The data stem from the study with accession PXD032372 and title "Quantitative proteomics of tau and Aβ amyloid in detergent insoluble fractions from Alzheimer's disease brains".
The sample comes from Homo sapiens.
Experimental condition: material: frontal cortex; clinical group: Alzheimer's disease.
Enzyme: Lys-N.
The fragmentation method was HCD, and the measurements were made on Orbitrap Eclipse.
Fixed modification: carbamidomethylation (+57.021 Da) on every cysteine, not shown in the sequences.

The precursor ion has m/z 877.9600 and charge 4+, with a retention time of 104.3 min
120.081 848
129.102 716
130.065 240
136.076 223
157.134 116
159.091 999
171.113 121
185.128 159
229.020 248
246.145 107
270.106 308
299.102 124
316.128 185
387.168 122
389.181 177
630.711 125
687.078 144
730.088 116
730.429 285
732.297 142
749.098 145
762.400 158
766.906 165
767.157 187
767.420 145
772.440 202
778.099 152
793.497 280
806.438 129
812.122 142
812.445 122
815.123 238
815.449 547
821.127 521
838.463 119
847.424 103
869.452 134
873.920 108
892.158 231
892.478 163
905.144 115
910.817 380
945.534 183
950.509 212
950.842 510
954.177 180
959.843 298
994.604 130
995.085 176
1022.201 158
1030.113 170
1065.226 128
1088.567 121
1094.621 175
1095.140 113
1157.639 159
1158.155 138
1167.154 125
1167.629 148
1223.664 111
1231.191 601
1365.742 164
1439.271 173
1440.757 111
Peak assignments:
| m/z | ion |
|---|---|
| 246.145 | y3 |
| 994.604 | b18 2+ |
| 1030.113 | b19 2+ |
| 687.078 | b19 3+ |
| 1094.621 | b20 2+ |
| 730.088 | b20 3+ |
| 749.098 | b21 3+ |
| 778.099 | b22 3+ |
| 1231.191 | b23 2+ |
| 821.127 | b23 3+ |
| 1365.742 | b26 2+ |
| 910.817 | b26 3+ |
| 1439.271 | b27 2+ |
| 959.843 | b27 3+ |
| 1088.567 | b30 3+ |
| 1157.639 | b22-H2O 2+ |
| 1158.155 | b22-NH3 2+ |
| 387.168 | int WEA |
| 732.297 | int PDGFWE |
| 120.081 | immonium F |
| 159.091 | immonium W |
| 730.429 | b20 3+ isotope |
Sequence: KTGAQELLRVLRAQPVQVAEGSEPDGFWEALGG (fairly confident, 90%)
Elemental formula: C155H246N44O49
Precursor error: -0.0 ppm
Matched intensity: 43%
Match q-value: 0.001
Protein match: Gelsolin (GSN, P06396)
Protein positions: 615-647
Measured neutral mass: 3507.811 Da